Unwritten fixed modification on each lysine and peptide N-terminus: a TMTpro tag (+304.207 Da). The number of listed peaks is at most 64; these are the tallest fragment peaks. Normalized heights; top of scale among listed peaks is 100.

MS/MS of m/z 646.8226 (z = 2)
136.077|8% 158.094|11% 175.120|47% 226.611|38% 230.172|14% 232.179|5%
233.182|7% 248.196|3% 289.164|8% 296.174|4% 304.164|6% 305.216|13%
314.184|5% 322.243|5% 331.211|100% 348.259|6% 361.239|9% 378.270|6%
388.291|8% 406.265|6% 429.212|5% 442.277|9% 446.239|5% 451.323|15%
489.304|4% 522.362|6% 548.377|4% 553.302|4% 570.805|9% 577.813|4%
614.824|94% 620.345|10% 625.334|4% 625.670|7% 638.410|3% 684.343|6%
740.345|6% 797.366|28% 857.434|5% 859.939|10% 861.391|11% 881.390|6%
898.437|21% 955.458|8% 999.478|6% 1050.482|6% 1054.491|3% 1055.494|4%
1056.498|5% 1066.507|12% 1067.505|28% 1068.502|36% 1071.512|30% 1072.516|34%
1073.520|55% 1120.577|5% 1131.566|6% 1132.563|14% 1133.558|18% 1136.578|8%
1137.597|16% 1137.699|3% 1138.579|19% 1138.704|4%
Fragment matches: 136.077 (Y immonium), 158.094 (y1-NH3), 175.120 (y1), 305.216 (tag ion), 314.184 (y3-NH3), 331.211 (y3), 378.270 (a1), 406.265 (b1), 429.212 (y4-NH3), 446.239 (y4), 489.304 (b2-CH4SO), 553.302 (b2), 614.824 (prec-CH4SO++), 620.345 (b3-CH4SO), 684.343 (b3), 740.345 (y6), 898.437 (b5-CH4SO), 955.458 (b6-CH4SO)
Rank 1: TM[+15.9949]MYDGVR - confident, 99%
Modifications: oxidation on M2
Formula: C48[13C]7H90N12[15N]2O17S2
Mass error: +6.3 ppm
Intensity explained: 40%
Cleavages seen: 6 of 7
Protein: RalA-binding protein 1 (Ralbp1, Q62172)
Position in protein: 201-208

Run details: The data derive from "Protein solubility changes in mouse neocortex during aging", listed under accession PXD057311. Sample origin: Mus musculus. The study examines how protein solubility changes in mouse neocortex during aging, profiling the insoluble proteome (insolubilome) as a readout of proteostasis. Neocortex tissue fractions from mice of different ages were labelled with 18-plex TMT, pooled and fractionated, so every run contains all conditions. Sample conditions: run type: fraction series; material: neocortex; fraction: basic pH fraction 54. For digestion, trypsin was used. Spectra were recorded on Orbitrap Exploris 480 using HCD fragmentation.